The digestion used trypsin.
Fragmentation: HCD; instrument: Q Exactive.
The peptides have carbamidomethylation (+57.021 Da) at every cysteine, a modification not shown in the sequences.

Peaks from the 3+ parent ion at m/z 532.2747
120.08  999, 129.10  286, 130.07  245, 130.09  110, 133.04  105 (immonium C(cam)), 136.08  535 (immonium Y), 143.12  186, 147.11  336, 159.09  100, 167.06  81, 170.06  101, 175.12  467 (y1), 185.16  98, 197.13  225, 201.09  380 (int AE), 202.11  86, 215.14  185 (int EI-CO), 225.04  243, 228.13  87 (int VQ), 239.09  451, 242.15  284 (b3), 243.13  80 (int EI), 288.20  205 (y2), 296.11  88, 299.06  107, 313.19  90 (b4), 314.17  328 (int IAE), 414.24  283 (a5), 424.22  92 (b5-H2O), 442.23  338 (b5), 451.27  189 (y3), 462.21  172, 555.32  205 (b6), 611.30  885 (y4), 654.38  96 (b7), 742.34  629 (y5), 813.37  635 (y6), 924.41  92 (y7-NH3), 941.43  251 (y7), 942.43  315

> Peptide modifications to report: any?
No, none.

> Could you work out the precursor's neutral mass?
Applying (m/z − 1.00728) × 3 yields 1593.802 Da.

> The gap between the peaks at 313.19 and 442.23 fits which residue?
It works out to 129.04, which fits glutamate (E) (residue mass 129.04).

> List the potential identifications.
AGIAEIVQAMCYLR (prob. 0.99)

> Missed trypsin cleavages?
There are none.

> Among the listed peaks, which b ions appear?
b3, b4, b5, b6 and b7.